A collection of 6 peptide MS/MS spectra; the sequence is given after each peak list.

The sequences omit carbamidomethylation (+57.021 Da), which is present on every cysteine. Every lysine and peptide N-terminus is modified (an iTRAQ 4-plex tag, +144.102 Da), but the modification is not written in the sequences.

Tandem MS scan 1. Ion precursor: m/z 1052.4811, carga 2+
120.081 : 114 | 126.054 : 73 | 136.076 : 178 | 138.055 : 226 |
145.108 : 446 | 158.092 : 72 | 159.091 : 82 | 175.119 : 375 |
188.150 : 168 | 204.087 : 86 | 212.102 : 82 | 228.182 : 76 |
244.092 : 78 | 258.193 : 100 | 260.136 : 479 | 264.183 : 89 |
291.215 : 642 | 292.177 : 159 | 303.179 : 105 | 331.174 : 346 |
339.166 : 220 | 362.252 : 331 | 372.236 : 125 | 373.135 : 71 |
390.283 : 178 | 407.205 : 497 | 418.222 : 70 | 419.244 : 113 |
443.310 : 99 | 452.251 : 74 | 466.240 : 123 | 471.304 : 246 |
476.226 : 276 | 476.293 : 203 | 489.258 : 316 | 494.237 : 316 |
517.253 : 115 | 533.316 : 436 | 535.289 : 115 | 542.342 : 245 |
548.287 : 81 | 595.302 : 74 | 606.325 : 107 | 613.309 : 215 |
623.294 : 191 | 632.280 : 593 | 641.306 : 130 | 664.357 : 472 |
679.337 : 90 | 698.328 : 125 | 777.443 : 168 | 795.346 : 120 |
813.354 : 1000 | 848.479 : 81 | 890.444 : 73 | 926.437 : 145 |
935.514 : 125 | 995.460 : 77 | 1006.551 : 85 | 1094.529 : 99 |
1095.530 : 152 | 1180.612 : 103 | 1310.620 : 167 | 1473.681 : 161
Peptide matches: {"DAWDYSQGFVNEEMIR": 0.99}
Formula: C90[13C]3H134N23[15N]O30S; Share of listed intensity explained: 30%; From protein: NADH-cytochrome b5 reductase 3 (Cyb5r3, Q9DCN2)
Peaks accounted for:
120.081 : 114 <immonium F> | 126.054 : 73 <none> | 136.076 : 178 <immonium Y> | 138.055 : 226 <none> |
145.108 : 446 <whole tag> | 158.092 : 72 <y1-NH3> | 159.091 : 82 <immonium W> | 175.119 : 375 <y1> |
188.150 : 168 <none> | 204.087 : 86 <none> | 212.102 : 82 <none> | 228.182 : 76 <none> |
244.092 : 78 <none> | 258.193 : 100 <none> | 260.136 : 479 <b1> | 264.183 : 89 <none> |
291.215 : 642 <none> | 292.177 : 159 <none> | 303.179 : 105 <a2> | 331.174 : 346 <b2> |
339.166 : 220 <none> | 362.252 : 331 <none> | 372.236 : 125 <none> | 373.135 : 71 <internal NEE> |
390.283 : 178 <none> | 407.205 : 497 <none> | 418.222 : 70 <none> | 419.244 : 113 <y3> |
443.310 : 99 <none> | 452.251 : 74 <none> | 466.240 : 123 <none> | 471.304 : 246 <none> |
476.226 : 276 <none> | 476.293 : 203 <none> | 489.258 : 316 <a3> | 494.237 : 316 <none> |
517.253 : 115 <b3> | 533.316 : 436 <none> | 535.289 : 115 <none> | 542.342 : 245 <none> |
548.287 : 81 <y4> | 595.302 : 74 <none> | 606.325 : 107 <none> | 613.309 : 215 <none> |
623.294 : 191 <none> | 632.280 : 593 <b4> | 641.306 : 130 <none> | 664.357 : 472 <none> |
679.337 : 90 <none> | 698.328 : 125 <none> | 777.443 : 168 <none> | 795.346 : 120 <b5> |
813.354 : 1000 <none> | 848.479 : 81 <none> | 890.444 : 73 <y7> | 926.437 : 145 <none> |
935.514 : 125 <none> | 995.460 : 77 <none> | 1006.551 : 85 <none> | 1094.529 : 99 <y9> |
1095.530 : 152 <none> | 1180.612 : 103 <none> | 1310.620 : 167 <none> | 1473.681 : 161 <none>

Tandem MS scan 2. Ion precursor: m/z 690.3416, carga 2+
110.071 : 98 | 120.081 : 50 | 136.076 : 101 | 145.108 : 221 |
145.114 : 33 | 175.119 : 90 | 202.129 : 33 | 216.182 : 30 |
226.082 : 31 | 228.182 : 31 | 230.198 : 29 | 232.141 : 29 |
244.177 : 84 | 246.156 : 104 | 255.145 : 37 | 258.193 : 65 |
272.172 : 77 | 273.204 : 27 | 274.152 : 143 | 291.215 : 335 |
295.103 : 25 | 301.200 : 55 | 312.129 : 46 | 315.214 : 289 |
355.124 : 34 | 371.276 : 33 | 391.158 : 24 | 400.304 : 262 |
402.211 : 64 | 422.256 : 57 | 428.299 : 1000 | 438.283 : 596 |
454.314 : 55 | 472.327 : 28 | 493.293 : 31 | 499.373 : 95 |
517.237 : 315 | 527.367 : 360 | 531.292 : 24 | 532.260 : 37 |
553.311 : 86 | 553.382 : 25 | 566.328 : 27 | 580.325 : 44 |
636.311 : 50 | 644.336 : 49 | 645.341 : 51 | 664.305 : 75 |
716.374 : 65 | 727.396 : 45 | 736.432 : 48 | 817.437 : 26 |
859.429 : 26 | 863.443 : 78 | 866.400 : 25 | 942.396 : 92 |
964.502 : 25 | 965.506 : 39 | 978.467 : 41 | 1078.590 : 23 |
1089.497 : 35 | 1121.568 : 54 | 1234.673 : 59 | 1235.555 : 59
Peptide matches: {"EQDFYDFK": 0.99}
Formula: C59[13C]6H90N12[15N]2O19; Share of listed intensity explained: 40%; From protein: Glutathione peroxidase 7 (Gpx7, Q99LJ6)
Peaks accounted for:
110.071 : 98 <none> | 120.081 : 50 <immonium F> | 136.076 : 101 <immonium Y> | 145.108 : 221 <whole tag> |
145.114 : 33 <none> | 175.119 : 90 <none> | 202.129 : 33 <none> | 216.182 : 30 <none> |
226.082 : 31 <none> | 228.182 : 31 <none> | 230.198 : 29 <none> | 232.141 : 29 <none> |
244.177 : 84 <none> | 246.156 : 104 <a1> | 255.145 : 37 <none> | 258.193 : 65 <none> |
272.172 : 77 <none> | 273.204 : 27 <y1-H2O> | 274.152 : 143 <b1> | 291.215 : 335 <y1> |
295.103 : 25 <none> | 301.200 : 55 <none> | 312.129 : 46 <none> | 315.214 : 289 <none> |
355.124 : 34 <none> | 371.276 : 33 <none> | 391.158 : 24 <internal QDF> | 400.304 : 262 <none> |
402.211 : 64 <b2> | 422.256 : 57 <none> | 428.299 : 1000 <none> | 438.283 : 596 <y2> |
454.314 : 55 <none> | 472.327 : 28 <none> | 493.293 : 31 <none> | 499.373 : 95 <none> |
517.237 : 315 <b3> | 527.367 : 360 <none> | 531.292 : 24 <none> | 532.260 : 37 <none> |
553.311 : 86 <y3> | 553.382 : 25 <none> | 566.328 : 27 <none> | 580.325 : 44 <none> |
636.311 : 50 <a4> | 644.336 : 49 <none> | 645.341 : 51 <none> | 664.305 : 75 <b4> |
716.374 : 65 <y4> | 727.396 : 45 <none> | 736.432 : 48 <none> | 817.437 : 26 <none> |
859.429 : 26 <none> | 863.443 : 78 <y5> | 866.400 : 25 <none> | 942.396 : 92 <b6> |
964.502 : 25 <none> | 965.506 : 39 <none> | 978.467 : 41 <y6> | 1078.590 : 23 <none> |
1089.497 : 35 <y7-NH3> | 1121.568 : 54 <none> | 1234.673 : 59 <none> | 1235.555 : 59 <none>

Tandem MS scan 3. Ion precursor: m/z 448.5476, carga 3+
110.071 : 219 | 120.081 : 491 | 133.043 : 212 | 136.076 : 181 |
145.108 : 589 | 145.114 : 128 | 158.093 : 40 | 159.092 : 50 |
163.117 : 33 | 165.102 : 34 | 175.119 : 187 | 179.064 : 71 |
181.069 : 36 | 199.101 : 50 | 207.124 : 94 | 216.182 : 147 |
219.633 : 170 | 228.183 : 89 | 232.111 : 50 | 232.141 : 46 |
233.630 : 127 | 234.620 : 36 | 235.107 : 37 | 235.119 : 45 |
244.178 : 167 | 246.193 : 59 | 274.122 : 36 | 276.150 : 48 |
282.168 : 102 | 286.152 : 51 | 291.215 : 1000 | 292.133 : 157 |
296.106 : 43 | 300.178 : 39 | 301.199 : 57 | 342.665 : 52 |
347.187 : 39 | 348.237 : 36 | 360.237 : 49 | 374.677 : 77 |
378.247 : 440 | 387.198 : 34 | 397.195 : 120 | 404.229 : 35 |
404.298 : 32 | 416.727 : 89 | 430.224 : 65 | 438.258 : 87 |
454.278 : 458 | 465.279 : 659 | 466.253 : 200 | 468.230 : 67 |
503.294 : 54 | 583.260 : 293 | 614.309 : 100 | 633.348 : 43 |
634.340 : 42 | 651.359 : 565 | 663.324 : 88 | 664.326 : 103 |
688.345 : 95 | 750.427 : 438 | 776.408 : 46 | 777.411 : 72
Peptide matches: {"HN[Deamidated]ADFCYK": 0.99}
Formula: C54[13C]6H86N14[15N]2O17S; Share of listed intensity explained: 43%; From protein: Sorbitol dehydrogenase (Sord, Q64442)
Peaks accounted for:
110.071 : 219 <immonium H> | 120.081 : 491 <immonium F> | 133.043 : 212 <immonium C(cam)> | 136.076 : 181 <immonium Y> |
145.108 : 589 <whole tag> | 145.114 : 128 <none> | 158.093 : 40 <none> | 159.092 : 50 <none> |
163.117 : 33 <none> | 165.102 : 34 <none> | 175.119 : 187 <none> | 179.064 : 71 <none> |
181.069 : 36 <none> | 199.101 : 50 <b2(2+)> | 207.124 : 94 <none> | 216.182 : 147 <none> |
219.633 : 170 <none> | 228.183 : 89 <none> | 232.111 : 50 <none> | 232.141 : 46 <none> |
233.630 : 127 <none> | 234.620 : 36 <b3(2+)> | 235.107 : 37 <none> | 235.119 : 45 <none> |
244.178 : 167 <none> | 246.193 : 59 <none> | 274.122 : 36 <none> | 276.150 : 48 <none> |
282.168 : 102 <b1> | 286.152 : 51 <none> | 291.215 : 1000 <y1> | 292.133 : 157 <b4(2+)> |
296.106 : 43 <none> | 300.178 : 39 <none> | 301.199 : 57 <none> | 342.665 : 52 <none> |
347.187 : 39 <none> | 348.237 : 36 <none> | 360.237 : 49 <none> | 374.677 : 77 <none> |
378.247 : 440 <none> | 387.198 : 34 <none> | 397.195 : 120 <b2> | 404.229 : 35 <none> |
404.298 : 32 <none> | 416.727 : 89 <none> | 430.224 : 65 <none> | 438.258 : 87 <none> |
454.278 : 458 <y2> | 465.279 : 659 <none> | 466.253 : 200 <none> | 468.230 : 67 <b3> |
503.294 : 54 <none> | 583.260 : 293 <b4> | 614.309 : 100 <y3> | 633.348 : 43 <none> |
634.340 : 42 <none> | 651.359 : 565 <none> | 663.324 : 88 <none> | 664.326 : 103 <none> |
688.345 : 95 <none> | 750.427 : 438 <none> | 776.408 : 46 <none> | 777.411 : 72 <none>

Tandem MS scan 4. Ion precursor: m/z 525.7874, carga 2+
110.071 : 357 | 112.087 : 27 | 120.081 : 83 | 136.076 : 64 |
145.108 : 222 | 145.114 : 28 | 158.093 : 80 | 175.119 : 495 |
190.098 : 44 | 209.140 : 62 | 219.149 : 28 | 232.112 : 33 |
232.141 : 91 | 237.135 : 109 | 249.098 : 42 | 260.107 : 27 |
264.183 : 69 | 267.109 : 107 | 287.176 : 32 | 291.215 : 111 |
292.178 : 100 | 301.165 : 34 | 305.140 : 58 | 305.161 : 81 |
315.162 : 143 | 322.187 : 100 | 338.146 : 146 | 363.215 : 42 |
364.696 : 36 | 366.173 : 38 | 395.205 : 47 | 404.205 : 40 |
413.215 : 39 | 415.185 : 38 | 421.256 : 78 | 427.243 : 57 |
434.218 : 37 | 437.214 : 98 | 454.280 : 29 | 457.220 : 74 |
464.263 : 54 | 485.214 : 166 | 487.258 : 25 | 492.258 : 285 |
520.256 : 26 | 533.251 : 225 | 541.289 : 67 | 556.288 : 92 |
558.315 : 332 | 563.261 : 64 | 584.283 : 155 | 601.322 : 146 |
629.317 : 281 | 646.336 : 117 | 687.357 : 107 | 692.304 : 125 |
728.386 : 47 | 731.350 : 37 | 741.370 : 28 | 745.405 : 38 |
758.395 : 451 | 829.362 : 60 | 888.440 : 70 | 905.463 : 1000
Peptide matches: {"FAEHVFR selected as M+1": 0.99}
Formula: C47[13C]3H72N13[15N]O11; Share of listed intensity explained: 58%
Peaks accounted for:
110.071 : 357 <immonium H> | 112.087 : 27 <immonium R-NH3> | 120.081 : 83 <immonium F> | 136.076 : 64 <none> |
145.108 : 222 <whole tag> | 145.114 : 28 <none> | 158.093 : 80 <y1-NH3> | 175.119 : 495 <y1> |
190.098 : 44 <none> | 209.140 : 62 <internal HV-CO> | 219.149 : 28 <none> | 232.112 : 33 <none> |
232.141 : 91 <none> | 237.135 : 109 <internal HV> | 249.098 : 42 <internal EH-H2O> | 260.107 : 27 <none> |
264.183 : 69 <a1> | 267.109 : 107 <internal EH> | 287.176 : 32 <none> | 291.215 : 111 <none> |
292.178 : 100 <b1> | 301.165 : 34 <none> | 305.140 : 58 <none> | 305.161 : 81 <y2-NH3> |
315.162 : 143 <b4(2+)> | 322.187 : 100 <y2> | 338.146 : 146 <internal AEH> | 363.215 : 42 <b2> |
364.696 : 36 <b5(2+)> | 366.173 : 38 <none> | 395.205 : 47 <none> | 404.205 : 40 <none> |
413.215 : 39 <none> | 415.185 : 38 <none> | 421.256 : 78 <y3> | 427.243 : 57 <none> |
434.218 : 37 <none> | 437.214 : 98 <internal AEHV> | 454.280 : 29 <none> | 457.220 : 74 <none> |
464.263 : 54 <a3> | 485.214 : 166 <none> | 487.258 : 25 <none> | 492.258 : 285 <b3> |
520.256 : 26 <none> | 533.251 : 225 <none> | 541.289 : 67 <y4-NH3> | 556.288 : 92 <none> |
558.315 : 332 <y4> | 563.261 : 64 <none> | 584.283 : 155 <none> | 601.322 : 146 <a4> |
629.317 : 281 <b4> | 646.336 : 117 <none> | 687.357 : 107 <y5> | 692.304 : 125 <none> |
728.386 : 47 <b5> | 731.350 : 37 <none> | 741.370 : 28 <y6-NH3> | 745.405 : 38 <none> |
758.395 : 451 <y6> | 829.362 : 60 <none> | 888.440 : 70 <none> | 905.463 : 1000 <none>

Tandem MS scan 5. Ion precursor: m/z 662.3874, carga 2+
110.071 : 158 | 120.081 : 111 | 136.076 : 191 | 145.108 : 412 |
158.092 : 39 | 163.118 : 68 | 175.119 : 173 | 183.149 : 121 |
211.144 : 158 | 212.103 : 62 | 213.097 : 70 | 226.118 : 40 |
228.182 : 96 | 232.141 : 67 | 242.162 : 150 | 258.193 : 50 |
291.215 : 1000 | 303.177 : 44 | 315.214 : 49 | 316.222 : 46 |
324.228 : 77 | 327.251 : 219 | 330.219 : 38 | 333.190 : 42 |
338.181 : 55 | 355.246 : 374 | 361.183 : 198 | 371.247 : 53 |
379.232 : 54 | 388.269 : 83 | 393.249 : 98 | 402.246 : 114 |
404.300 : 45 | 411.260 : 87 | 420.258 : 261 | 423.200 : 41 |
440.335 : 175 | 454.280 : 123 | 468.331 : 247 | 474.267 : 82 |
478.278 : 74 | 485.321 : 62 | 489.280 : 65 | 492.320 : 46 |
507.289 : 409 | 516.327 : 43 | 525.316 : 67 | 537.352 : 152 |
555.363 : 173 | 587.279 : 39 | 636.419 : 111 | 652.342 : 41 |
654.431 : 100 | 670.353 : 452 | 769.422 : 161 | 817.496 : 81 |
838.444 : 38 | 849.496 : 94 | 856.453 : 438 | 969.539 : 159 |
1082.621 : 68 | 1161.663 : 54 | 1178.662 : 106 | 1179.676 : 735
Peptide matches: {"PLISVYSEK": 0.99}
Formula: C56[13C]6H102N12[15N]2O17; Share of listed intensity explained: 60%; From protein: Large ribosomal subunit protein uL4 (Rpl4, Q9D8E6)
Peaks accounted for:
110.071 : 158 <none> | 120.081 : 111 <none> | 136.076 : 191 <immonium Y> | 145.108 : 412 <whole tag> |
158.092 : 39 <none> | 163.118 : 68 <none> | 175.119 : 173 <none> | 183.149 : 121 <none> |
211.144 : 158 <none> | 212.103 : 62 <none> | 213.097 : 70 <none> | 226.118 : 40 <none> |
228.182 : 96 <none> | 232.141 : 67 <none> | 242.162 : 150 <b1> | 258.193 : 50 <none> |
291.215 : 1000 <y1> | 303.177 : 44 <none> | 315.214 : 49 <none> | 316.222 : 46 <none> |
324.228 : 77 <none> | 327.251 : 219 <a2> | 330.219 : 38 <none> | 333.190 : 42 <none> |
338.181 : 55 <none> | 355.246 : 374 <b2> | 361.183 : 198 <none> | 371.247 : 53 <none> |
379.232 : 54 <none> | 388.269 : 83 <none> | 393.249 : 98 <none> | 402.246 : 114 <y2-H2O> |
404.300 : 45 <none> | 411.260 : 87 <none> | 420.258 : 261 <y2> | 423.200 : 41 <none> |
440.335 : 175 <a3> | 454.280 : 123 <none> | 468.331 : 247 <b3> | 474.267 : 82 <none> |
478.278 : 74 <none> | 485.321 : 62 <none> | 489.280 : 65 <y3-H2O> | 492.320 : 46 <none> |
507.289 : 409 <y3> | 516.327 : 43 <none> | 525.316 : 67 <none> | 537.352 : 152 <b4-H2O> |
555.363 : 173 <b4> | 587.279 : 39 <none> | 636.419 : 111 <b5-H2O> | 652.342 : 41 <y4-H2O> |
654.431 : 100 <b5> | 670.353 : 452 <y4> | 769.422 : 161 <y5> | 817.496 : 81 <b6> |
838.444 : 38 <y6-H2O> | 849.496 : 94 <none> | 856.453 : 438 <y6> | 969.539 : 159 <y7> |
1082.621 : 68 <y8> | 1161.663 : 54 <none> | 1178.662 : 106 <none> | 1179.676 : 735 <none>

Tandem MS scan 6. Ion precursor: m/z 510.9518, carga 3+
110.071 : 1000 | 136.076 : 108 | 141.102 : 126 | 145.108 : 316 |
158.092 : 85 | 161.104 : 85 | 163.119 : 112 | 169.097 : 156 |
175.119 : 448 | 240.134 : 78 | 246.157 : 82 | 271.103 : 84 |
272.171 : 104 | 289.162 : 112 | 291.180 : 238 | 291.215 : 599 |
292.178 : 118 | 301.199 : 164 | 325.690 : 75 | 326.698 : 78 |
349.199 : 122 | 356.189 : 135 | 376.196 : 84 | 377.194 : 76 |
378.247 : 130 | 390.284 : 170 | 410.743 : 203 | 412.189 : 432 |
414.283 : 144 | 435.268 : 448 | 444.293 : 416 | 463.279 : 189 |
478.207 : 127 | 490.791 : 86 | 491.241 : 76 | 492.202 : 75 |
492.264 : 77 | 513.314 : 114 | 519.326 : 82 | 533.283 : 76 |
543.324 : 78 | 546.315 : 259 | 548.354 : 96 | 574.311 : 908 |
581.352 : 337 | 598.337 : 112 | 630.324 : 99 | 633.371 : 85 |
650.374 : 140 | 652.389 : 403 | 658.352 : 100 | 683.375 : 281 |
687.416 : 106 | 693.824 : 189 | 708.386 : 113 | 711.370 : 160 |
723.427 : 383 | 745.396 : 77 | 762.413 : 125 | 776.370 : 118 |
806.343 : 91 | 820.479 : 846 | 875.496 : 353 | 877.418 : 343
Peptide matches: {"FGPQHPAAHGVLR": 0.99}
Formula: C67[13C]3H107N22[15N]O16; Share of listed intensity explained: 55%; From protein: NADH dehydrogenase [ubiquinone] iron-sulfur protein 2, mitochondrial (Ndufs2, Q91WD5)
Peaks accounted for:
110.071 : 1000 <immonium H> | 136.076 : 108 <none> | 141.102 : 126 <internal PA-CO> | 145.108 : 316 <whole tag> |
158.092 : 85 <y1-NH3> | 161.104 : 85 <none> | 163.119 : 112 <none> | 169.097 : 156 <internal PA> |
175.119 : 448 <y1> | 240.134 : 78 <internal PAA> | 246.157 : 82 <none> | 271.103 : 84 <none> |
272.171 : 104 <none> | 289.162 : 112 <none> | 291.180 : 238 <y5(2+)> | 291.215 : 599 <none> |
292.178 : 118 <b1> | 301.199 : 164 <none> | 325.690 : 75 <none> | 326.698 : 78 <y6(2+)> |
349.199 : 122 <b2> | 356.189 : 135 <b5(2+)> | 376.196 : 84 <none> | 377.194 : 76 <internal HPAA> |
378.247 : 130 <none> | 390.284 : 170 <none> | 410.743 : 203 <y8(2+)> | 412.189 : 432 <none> |
414.283 : 144 <none> | 435.268 : 448 <none> | 444.293 : 416 <y4> | 463.279 : 189 <none> |
478.207 : 127 <none> | 490.791 : 86 <none> | 491.241 : 76 <none> | 492.202 : 75 <none> |
492.264 : 77 <none> | 513.314 : 114 <none> | 519.326 : 82 <none> | 533.283 : 76 <internal PAAHGV> |
543.324 : 78 <none> | 546.315 : 259 <a4> | 548.354 : 96 <none> | 574.311 : 908 <b4> |
581.352 : 337 <y5> | 598.337 : 112 <none> | 630.324 : 99 <none> | 633.371 : 85 <none> |
650.374 : 140 <none> | 652.389 : 403 <y6> | 658.352 : 100 <none> | 683.375 : 281 <a5> |
687.416 : 106 <none> | 693.824 : 189 <none> | 708.386 : 113 <none> | 711.370 : 160 <b5> |
723.427 : 383 <y7> | 745.396 : 77 <none> | 762.413 : 125 <none> | 776.370 : 118 <none> |
806.343 : 91 <none> | 820.479 : 846 <y8> | 875.496 : 353 <none> | 877.418 : 343 <none>

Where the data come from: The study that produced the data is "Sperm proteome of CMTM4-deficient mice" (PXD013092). The biological source of the sample is Mus musculus. Experimental condition: material: sperm; itraq mix: Cmtm4 knockout and wild type. Protease used: trypsin. MS/MS acquired on Q Exactive.